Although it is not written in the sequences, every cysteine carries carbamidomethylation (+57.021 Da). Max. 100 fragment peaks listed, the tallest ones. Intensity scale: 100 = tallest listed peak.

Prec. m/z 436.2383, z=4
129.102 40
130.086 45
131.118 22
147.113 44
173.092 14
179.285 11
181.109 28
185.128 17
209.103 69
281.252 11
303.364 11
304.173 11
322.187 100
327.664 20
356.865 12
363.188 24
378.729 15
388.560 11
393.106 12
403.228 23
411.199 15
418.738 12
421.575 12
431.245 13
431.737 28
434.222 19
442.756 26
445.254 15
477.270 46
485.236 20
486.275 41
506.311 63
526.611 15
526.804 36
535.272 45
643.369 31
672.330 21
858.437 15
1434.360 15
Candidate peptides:
1. HALIAHIQSVHTATDK, almost certain
PTMs: none
Chemical formula: C76H124N24O23
Monoisotopic mass: 1740.9271 Da
Precursor neutral mass: 1740.924 Da
Interpreted peaks: 147.113 (y1); 363.188 (y3); 434.222 (y4); 535.272 (y5); 672.330 (y6); 858.437 (y8); 209.103 (b2); 322.187 (b3); 506.311 (b5); 643.369 (b6); 378.729 (b7++); 442.756 (b8++); 486.275 (b9++); 403.228 (b11+++); 129.102 (y1-H2O); 130.086 (y1-NH3); 173.092 (y3-H2O++); 327.664 (y6-H2O++); 485.236 (y9-NH3++); 304.173 (b3-H2O); 477.270 (b9-H2O++); 526.804 (b10-H2O++); 181.109 (a2); 431.737 (precursor-H2O++++); 185.128 (int AL); 411.199 (int HTAT)

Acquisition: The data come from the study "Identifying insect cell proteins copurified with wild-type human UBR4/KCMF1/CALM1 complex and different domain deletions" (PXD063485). Species: Trichoplusia ni. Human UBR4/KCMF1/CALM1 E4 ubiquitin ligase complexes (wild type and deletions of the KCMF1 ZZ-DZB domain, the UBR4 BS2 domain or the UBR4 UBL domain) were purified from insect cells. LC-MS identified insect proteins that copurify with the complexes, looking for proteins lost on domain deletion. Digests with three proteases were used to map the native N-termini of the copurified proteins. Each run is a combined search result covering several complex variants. The sample: strain: High Five cells; material: purified recombinant human UBR4/KCMF1/CALM1 complex with copurified insect proteins; extract: HisTrap affinity and size-exclusion purification. The digest was prepared with trypsin. Fragmentation was carried out by HCD, with Orbitrap Exploris 480 as the instrument.